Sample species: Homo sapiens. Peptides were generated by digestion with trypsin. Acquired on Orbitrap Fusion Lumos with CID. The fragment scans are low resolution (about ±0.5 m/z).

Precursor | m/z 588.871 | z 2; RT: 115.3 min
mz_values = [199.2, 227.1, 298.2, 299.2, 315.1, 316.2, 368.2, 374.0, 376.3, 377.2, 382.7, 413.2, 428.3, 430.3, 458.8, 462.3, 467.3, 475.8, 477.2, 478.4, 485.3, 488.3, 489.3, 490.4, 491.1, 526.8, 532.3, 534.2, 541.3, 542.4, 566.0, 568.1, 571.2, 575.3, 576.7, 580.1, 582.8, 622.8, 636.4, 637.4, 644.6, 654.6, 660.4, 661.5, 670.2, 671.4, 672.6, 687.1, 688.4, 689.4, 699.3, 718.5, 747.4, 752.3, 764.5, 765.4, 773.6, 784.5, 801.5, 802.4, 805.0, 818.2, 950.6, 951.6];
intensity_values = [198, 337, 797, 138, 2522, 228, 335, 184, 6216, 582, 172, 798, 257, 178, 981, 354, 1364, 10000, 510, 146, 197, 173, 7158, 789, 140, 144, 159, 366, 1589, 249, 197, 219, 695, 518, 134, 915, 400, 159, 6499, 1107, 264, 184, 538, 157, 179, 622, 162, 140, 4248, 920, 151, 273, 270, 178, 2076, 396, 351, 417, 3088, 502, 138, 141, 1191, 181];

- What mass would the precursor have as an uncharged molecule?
  Taking the proton mass 1.00728 off the m/z and then multiplying by 2 gives 1175.727 Da.

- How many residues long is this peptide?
  It contains 7 residues.

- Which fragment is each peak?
  y1 376.3
y2 489.3
y3 636.4
y4 764.5
y5 950.6
y5^2 475.8
b2 227.1
b3 413.2
b4 541.3
b5 688.4
b6 801.5
y4-NH3 747.4
b5-NH3 671.4
b6-NH3 784.5
a5 660.4
a6 773.6
p-H2O^2 580.1
y1 M+1 377.2
y2 M+1 490.4
b4 M+1 542.4
y3 M+1 637.4
b5 M+1 689.4
y4 M+1 765.4
b6 M+1 802.4
y5 M+1 951.6

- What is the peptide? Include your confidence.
  IIWQFIK(tmt), confident